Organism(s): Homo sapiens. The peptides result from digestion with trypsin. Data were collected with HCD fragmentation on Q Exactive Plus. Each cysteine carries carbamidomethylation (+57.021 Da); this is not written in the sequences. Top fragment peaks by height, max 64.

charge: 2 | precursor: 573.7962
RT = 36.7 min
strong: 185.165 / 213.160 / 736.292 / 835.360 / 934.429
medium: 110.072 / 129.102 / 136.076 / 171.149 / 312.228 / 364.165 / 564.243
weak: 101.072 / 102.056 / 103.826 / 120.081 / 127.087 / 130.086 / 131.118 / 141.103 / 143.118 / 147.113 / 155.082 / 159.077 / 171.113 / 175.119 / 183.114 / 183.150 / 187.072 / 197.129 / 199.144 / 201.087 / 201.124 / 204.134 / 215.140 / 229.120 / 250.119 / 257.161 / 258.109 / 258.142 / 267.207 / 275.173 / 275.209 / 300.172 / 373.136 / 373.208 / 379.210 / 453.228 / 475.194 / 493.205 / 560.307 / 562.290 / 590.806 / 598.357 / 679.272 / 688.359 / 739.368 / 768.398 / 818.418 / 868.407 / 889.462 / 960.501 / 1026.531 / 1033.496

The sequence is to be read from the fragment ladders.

The precursor at m/z 573.7962 with charge 2+ has a neutral mass of 1145.578 Da.

Stepping through the y ions from the C-terminus, beginning from water plus a proton (19.018):
y1 147.113: +128.095 = K
y2 204.134: +57.021 = G
y3 364.165: +160.031 = C(+57.02)
y4 493.205: +129.040 = E
y5 564.243: +71.038 = A
y6 679.272: +115.029 = D
y7 736.292: +57.020 = G
y8 835.360: +99.068 = V
y9 934.429: +99.069 = V
y10 1033.496: +99.067 = V
End of the y ladder to MH+: 113.09 = L/I

b ladder, starting at 1.007 for a proton, read from the N-terminus:
b2 213.160: +212.153 = maybe L/I + V; order not shown
b3 312.228: +99.068 = V

The peptide assignment is IVVVGDAECGK, for which the calculated mass is 1145.575 Da. Note that the steps do not separate L from I.

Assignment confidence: 99%
Fragment matches:
102.06: immonium E
129.10: y1-H2O
130.09: y1-NH3
147.11: y1
159.08: internal-DA-CO
171.15: internal-VV-CO
185.17: a2
187.07: internal-DA
199.14: internal-VV
201.09: internal-AE
204.13: y2
213.16: b2
312.23: b3
364.17: y3
373.14: internal-GDAE
475.19: y4-H2O
493.21: y4
564.24: y5
679.27: y6
736.29: y7
835.36: y8
934.43: y9
1033.50: y10